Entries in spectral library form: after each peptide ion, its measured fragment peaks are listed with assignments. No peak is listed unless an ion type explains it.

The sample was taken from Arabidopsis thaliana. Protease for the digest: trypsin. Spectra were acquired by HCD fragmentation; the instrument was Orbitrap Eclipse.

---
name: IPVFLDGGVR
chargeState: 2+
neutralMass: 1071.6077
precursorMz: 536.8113
msms:
  86.096: 25  # immonium L/I
  120.081: 5  # immonium F
  169.134: 50  # internal-PV-28
  175.119: 6  # y1
  183.149: 15  # a2
  197.129: 39  # internal-PV
  211.144: 22  # b2
  219.150: 3  # internal-VF-28
  233.165: 2  # internal-FL-28
  247.144: 2  # internal-VF
  261.158: 2  # internal-FL
  310.213: 7  # b3
  344.197: 14  # internal-PVF
  382.210: 1  # y7^2
  388.231: 29  # y4
  429.285: 4  # a4
  457.281: 5  # b4
  480.270: 58  # y9^2
  503.258: 23  # y5
  572.309: 3  # internal-PVFLD
  616.341: 30  # y6
  763.409: 100  # y7
  862.477: 47  # y8
  959.529: 24  # y9
Conf.: confident, 99%

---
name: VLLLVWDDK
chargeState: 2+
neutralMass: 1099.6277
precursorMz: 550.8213
msms:
  84.081: 3  # immonium K-17
  86.096: 55  # immonium L/I
  129.102: 5  # y1-18
  147.113: 6  # y1
  159.091: 5  # immonium W
  185.165: 100  # a2
  199.180: 20  # internal-LL-28
  213.160: 84  # b2
  227.175: 27  # internal-LL
  262.140: 20  # y2
  326.244: 31  # b3
  340.258: 3  # internal-LLL
  377.167: 20  # y3
  401.181: 3  # internal-VWD
  417.140: 4  # internal-WDD
  439.327: 4  # b4
  512.320: 2  # internal-LLVW
  516.210: 4  # internal-VWDD
  541.813: 3  # precursor-18^2
  563.246: 49  # y4
  662.314: 52  # y5
  775.398: 48  # y6
  888.482: 72  # y7
  1001.568: 10  # y8
Conf.: confident, 99%

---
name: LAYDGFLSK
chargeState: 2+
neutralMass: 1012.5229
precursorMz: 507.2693
msms:
  86.096: 100  # immonium L/I
  120.080: 25  # immonium F
  129.102: 4  # y1-18
  130.085: 2  # y1-17
  136.075: 35  # immonium Y
  147.112: 4  # y1
  157.133: 56  # a2
  185.128: 28  # b2
  205.098: 2  # internal-GF
  207.113: 6  # internal-AY-28
  216.133: 3  # y2-18
  234.144: 16  # y2
  235.107: 4  # internal-AY
  279.096: 4  # internal-YD
  320.124: 7  # internal-DGF
  336.121: 4  # internal-YDG
  347.229: 17  # y3
  405.215: 2  # internal-GFLS
  433.210: 5  # internal-DGFL
  483.184: 3  # internal-YDGF
  551.319: 21  # y5
  648.338: 2  # y6-18
  666.344: 21  # y6
  829.408: 49  # y7
  900.446: 30  # y8
Conf.: confident, 99%

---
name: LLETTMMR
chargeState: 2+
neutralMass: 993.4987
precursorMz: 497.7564
msms:
  86.096: 88  # immonium L/I
  104.053: 7  # immonium M
  175.119: 8  # y1
  199.180: 62  # a2
  227.175: 20  # b2
  437.199: 9  # y3
  538.251: 12  # y4
  639.294: 35  # y5
  750.331: 15  # y6-18
  768.337: 100  # y6
  881.418: 22  # y7
Conf.: confident, 99%